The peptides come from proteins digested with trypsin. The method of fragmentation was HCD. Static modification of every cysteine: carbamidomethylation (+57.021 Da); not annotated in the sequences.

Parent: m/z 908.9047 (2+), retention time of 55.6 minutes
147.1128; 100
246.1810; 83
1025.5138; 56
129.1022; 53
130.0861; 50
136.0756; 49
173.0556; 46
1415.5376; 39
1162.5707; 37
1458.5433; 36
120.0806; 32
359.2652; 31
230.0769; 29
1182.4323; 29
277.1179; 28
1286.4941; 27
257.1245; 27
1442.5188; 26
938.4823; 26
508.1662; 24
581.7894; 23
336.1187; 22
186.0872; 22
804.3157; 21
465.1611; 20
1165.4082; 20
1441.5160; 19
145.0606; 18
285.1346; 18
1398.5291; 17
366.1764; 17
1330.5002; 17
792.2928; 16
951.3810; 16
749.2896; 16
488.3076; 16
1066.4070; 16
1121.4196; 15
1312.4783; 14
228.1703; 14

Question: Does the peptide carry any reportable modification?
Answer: Yes (carbamylation on the N-terminus).

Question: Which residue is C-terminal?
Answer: Lysine (K).

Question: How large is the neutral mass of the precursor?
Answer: By the relation M = (m/z − 1.00728) × 2, M is 1815.795 Da.

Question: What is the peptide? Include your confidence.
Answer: [Carbamyl]-EGYDFHSSSEFEIVK, probability 0.99

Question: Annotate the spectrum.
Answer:
  120.08 F immonium
  129.10 y1-H2O+
  130.09 y1-NH3+
  136.08 Y immonium
  145.06 a1+
  147.11 y1+
  173.06 b1+
  228.17 y2-H2O+
  230.08 b2+
  246.18 y2+
  277.12 internal-EF
  285.13 internal-FH
  336.12 internal-GYD
  359.27 y3+
  488.31 y4+
  508.17 b4+
  581.79 y10++
  792.29 b6+
  938.48 y8+
  1025.51 y9+
  1162.57 y10+
  1182.43 b10+
  1458.54 b12+

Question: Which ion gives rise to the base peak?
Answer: The peak at m/z 147.1128 is the ion y1+, which here means the last residue (K), charge 1+.